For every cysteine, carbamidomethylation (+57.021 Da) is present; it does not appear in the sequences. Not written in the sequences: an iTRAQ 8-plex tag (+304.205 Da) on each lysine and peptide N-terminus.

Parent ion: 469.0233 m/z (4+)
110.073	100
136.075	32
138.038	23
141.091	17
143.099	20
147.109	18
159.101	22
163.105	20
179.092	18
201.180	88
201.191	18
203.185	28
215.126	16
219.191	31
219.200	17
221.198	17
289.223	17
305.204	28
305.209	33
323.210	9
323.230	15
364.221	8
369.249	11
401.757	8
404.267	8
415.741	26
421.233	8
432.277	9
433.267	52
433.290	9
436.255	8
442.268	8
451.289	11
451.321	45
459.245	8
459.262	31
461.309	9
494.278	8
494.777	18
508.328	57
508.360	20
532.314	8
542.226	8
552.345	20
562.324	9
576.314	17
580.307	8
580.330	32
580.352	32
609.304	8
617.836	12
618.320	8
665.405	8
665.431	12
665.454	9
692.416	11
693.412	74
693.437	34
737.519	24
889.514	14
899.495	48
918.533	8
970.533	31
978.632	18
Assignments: y1 at 451.321, y2 at 508.328, b1 at 433.267, b2 at 580.330, b3 at 693.412, b4++ at 415.741, b5++ at 459.262, b6++ at 494.777, b7++ at 576.314, b2-H2O at 562.324, b5-H2O at 899.495, b6-H2O at 970.533, b8-H2O++ at 617.836, b8-NH3++ at 618.320, a2 at 552.345, a3 at 665.431, imm. H at 110.073, imm. Y at 136.075, tag ion at 305.209
Likeliest peptide: QFLHSAYTLGK (very strong)
Modified residues: only the fixed ones
Theoretical neutral mass: 1872.0719 Da
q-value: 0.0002

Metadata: Species of origin: Arachis hypogaea. The sample: run type: fraction series; material: shell; extract: high-pH reversed-phase peptide fraction; itraq channels: mixed treatment conditions. Digestion protease: trypsin. Mass spectrometer used: TripleTOF 5600.